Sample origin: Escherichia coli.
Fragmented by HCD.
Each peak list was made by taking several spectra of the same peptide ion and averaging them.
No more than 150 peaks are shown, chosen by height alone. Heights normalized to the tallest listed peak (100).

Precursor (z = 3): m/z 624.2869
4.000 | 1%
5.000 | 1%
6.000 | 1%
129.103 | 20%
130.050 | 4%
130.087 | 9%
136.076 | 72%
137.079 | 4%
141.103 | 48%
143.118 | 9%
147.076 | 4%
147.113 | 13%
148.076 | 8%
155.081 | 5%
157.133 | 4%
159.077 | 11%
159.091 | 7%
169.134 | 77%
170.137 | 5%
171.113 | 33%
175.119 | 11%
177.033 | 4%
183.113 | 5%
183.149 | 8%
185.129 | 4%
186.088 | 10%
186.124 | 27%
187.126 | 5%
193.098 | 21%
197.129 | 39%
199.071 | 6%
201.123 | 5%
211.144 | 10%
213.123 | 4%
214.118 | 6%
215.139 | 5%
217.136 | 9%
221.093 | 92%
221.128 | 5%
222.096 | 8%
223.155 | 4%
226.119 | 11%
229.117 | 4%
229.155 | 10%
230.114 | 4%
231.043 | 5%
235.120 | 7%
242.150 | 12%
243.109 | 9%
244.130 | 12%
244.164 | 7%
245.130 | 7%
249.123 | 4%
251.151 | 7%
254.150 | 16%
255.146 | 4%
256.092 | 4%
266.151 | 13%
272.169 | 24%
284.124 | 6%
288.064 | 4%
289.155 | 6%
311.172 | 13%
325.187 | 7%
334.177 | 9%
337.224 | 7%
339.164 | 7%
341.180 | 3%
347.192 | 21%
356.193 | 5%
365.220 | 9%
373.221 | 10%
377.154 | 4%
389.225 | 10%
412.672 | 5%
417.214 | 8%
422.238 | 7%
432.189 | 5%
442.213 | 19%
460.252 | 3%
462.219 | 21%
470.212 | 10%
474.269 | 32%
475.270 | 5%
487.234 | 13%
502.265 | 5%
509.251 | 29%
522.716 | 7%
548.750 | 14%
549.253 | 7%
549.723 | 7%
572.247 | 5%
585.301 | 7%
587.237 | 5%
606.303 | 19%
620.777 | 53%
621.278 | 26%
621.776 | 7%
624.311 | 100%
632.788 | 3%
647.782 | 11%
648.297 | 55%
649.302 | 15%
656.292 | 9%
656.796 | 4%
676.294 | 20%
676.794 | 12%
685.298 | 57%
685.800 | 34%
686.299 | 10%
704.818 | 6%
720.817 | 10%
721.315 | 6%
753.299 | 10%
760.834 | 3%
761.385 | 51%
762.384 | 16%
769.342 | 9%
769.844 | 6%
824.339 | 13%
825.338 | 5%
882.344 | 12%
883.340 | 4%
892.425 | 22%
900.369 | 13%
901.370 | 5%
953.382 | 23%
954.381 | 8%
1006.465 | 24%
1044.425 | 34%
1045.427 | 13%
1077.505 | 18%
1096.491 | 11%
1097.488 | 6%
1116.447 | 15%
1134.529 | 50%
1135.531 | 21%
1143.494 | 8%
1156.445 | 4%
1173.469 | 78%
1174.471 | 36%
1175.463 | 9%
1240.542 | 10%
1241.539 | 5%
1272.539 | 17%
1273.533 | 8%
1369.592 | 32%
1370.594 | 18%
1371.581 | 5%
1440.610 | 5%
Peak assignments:
mz,ion
175.119,y1
272.169,y2
373.221,y3
474.269,y4
882.344,y5
953.382,y6
1116.447,y7
1173.469,y8
587.237,y8^2
1272.539,y9
1369.592,y10
685.298,y10^2
720.817,y11^2
769.342,y12^2
221.093,b2
334.177,b3
502.265,b5
255.146,y2-NH3
356.193,y3-NH3
549.723,y7-H2O^2
1156.445,y8-NH3
676.294,y10-H2O^2
760.834,y12-NH3^2
193.098,a2
254.150,int. PVG
266.151,int. PAP
325.187,int. APVG
365.220,int. PAPV
417.214,int. PVGY
422.238,int. PAPVG
585.301,int. PAPVGY
136.076,immonium Y
137.079,immonium Y+i
222.096,b2+i
475.270,y4+i
676.794,y10-H2O^2+i
685.800,y10^2+i
686.299,y10^2+2i
721.315,y11^2+i
769.844,y12^2+i
883.340,y5+i
954.381,y6+i
1174.471,y8+i
1175.463,y8+2i
1273.533,y9+i
1370.594,y10+i
1371.581,y10+2i
Candidate sequences:
#1 YGLPAPVGYAC[+305.0682]TTPR (very strong, 99%)
Modified residues: glutathionylation on C11
Molecular formula: C81H123N21O26S2
Bonds covered: 13 of 14
Source protein: Succinate--CoA ligase [ADP-forming] subunit beta (sucC, P0A836)
Taxon: Escherichia coli